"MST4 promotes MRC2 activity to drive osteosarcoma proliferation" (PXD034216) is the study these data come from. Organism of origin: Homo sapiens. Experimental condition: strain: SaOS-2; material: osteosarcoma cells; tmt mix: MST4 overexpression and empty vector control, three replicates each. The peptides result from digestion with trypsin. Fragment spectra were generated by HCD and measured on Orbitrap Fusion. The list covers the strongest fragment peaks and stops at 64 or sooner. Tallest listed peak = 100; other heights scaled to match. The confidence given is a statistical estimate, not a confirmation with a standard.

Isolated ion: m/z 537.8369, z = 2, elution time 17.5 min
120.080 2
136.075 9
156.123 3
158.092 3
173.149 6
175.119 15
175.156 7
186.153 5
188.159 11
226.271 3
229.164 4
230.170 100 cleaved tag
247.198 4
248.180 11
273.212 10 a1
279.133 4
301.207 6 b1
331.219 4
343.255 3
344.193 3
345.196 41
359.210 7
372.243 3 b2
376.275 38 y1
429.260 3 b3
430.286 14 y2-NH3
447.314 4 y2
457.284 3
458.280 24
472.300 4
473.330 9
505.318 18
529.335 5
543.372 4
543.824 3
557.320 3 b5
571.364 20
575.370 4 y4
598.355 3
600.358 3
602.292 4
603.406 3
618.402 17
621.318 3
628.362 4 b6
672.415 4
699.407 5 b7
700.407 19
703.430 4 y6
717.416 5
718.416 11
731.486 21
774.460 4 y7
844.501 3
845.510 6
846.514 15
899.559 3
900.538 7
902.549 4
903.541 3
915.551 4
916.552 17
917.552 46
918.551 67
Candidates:
1. (tmt)-AAGAGAAK(tmt) (strong, 90%)
Molecular formula: C41[13C]8H85N11[15N]2O13
Theoretical neutral mass: 1073.6599 Da
Precursor error: -0.6 ppm
Explained intensity: 29%
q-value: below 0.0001
Protein match: Histone H1.5 (H1-5, P16401)
Species: Homo sapiens
Precursor neutral mass: 1073.659 Da
Order not shown by the fragments: none